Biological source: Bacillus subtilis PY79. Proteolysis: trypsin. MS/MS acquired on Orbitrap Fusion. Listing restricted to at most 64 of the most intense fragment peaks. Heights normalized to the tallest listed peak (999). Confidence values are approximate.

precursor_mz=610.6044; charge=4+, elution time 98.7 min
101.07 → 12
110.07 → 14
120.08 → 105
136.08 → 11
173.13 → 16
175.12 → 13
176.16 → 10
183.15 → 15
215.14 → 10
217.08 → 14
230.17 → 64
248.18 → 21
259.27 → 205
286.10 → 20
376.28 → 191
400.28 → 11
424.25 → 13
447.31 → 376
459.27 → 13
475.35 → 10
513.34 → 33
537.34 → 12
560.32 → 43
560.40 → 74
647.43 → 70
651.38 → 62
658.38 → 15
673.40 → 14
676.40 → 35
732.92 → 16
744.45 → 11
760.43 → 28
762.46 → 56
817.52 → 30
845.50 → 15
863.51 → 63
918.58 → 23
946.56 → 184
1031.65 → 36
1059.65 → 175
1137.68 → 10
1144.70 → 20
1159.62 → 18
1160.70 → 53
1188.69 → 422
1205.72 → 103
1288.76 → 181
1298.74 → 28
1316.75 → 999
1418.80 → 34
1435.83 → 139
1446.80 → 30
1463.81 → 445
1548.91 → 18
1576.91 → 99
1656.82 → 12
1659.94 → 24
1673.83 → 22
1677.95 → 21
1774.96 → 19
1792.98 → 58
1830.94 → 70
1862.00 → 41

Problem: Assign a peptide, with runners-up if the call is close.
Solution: [TMT6plex]-TK[TMT6plex]EEIEQFLTDSLAK[TMT6plex] (prob. 0.99)

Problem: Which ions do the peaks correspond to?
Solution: 1316.75 = b7+, 1463.81 = b8+, 1188.69 = b6+, 447.31 = y2+, 376.28 = y1+, 946.56 = b4+, 1288.76 = a7+, 1059.65 = b5+, 1435.83 = a8+, 120.08 = immonium F, 1576.91 = b9+, 560.40 = y3+, 647.43 = y4+, 230.17 = whole tag, 863.51 = y6+, 1792.98 = b11+, 762.46 = y5+, 1160.70 = a6+, 1862.00 = b12-H2O+, 1031.65 = a5+, 1446.80 = b8-NH3+, 817.52 = b3+, 1298.74 = b7-H2O+, 1659.94 = b10-H2O+, 1677.95 = b10+, 1774.96 = b11-H2O+, 1548.91 = a9+, 845.50 = y6-H2O+, 217.08 = int. TD, 101.07 = immonium Q, 744.45 = y5-H2O+, 215.14 = int. LT

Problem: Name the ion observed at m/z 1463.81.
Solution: m/z 1463.81 is b8+: the first 8 residues (TKEEIEQF), charge 1+.

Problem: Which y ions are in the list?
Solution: y1, y2, y3, y4, y5 and y6.